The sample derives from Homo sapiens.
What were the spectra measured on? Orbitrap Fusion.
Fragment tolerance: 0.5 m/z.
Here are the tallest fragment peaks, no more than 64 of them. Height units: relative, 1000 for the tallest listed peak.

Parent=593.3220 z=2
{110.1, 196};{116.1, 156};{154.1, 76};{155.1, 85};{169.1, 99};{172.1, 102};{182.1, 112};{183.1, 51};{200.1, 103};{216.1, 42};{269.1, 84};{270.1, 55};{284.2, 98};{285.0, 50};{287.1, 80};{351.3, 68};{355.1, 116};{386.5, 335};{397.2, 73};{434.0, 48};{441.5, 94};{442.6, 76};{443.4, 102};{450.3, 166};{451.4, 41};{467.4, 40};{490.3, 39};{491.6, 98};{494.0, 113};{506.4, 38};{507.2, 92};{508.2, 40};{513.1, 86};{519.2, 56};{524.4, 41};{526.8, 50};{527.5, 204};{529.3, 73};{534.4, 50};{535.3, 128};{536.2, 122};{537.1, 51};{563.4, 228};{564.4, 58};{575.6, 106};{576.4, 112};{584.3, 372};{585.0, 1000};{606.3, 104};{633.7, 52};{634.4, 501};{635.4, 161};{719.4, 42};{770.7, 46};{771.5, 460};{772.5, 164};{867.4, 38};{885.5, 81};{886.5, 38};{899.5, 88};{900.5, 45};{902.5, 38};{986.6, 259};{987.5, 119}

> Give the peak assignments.
116.1 y1+ | 284.2 y3+ | 450.3 y4+ | 563.4 y5+ | 634.4 y6+ | 771.5 y7+ | 386.5 y7++ | 899.5 y8+ | 986.6 y9+ | 494.0 y9++ | 529.3 y10++ | 200.1 b2+ | 287.1 b3+ | 902.5 b8+ | 169.1 y2-H2O+ | 182.1 b2-H2O+ | 269.1 b3-H2O+ | 397.2 b4-H2O+ | 534.4 b5-H2O+ | 535.3 b5-NH3+ | 606.3 b6-NH3+ | 719.4 b7-NH3+ | 885.5 b8-NH3+ | 172.1 a2+ | 524.4 a5+ | 584.3 precursor-H2O++ | 110.1 immonium H | 451.4 y4+ isotope | 564.4 y5+ isotope | 635.4 y6+ isotope | 772.5 y7+ isotope | 886.5 b8-NH3+ isotope | 900.5 y8+ isotope | 987.5 y9+ isotope

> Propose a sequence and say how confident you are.
QASQHALR(+10.01)PAP (confidence 0.99)

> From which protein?
Protein unc-13 homolog D (UNC13D, Q70J99), residues 1080 to 1090.

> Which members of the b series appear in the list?
b2, b3 and b8.

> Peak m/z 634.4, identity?
What appears at m/z 634.4 is y6+, namely the last 6 residues (ALRPAP), charge 1+.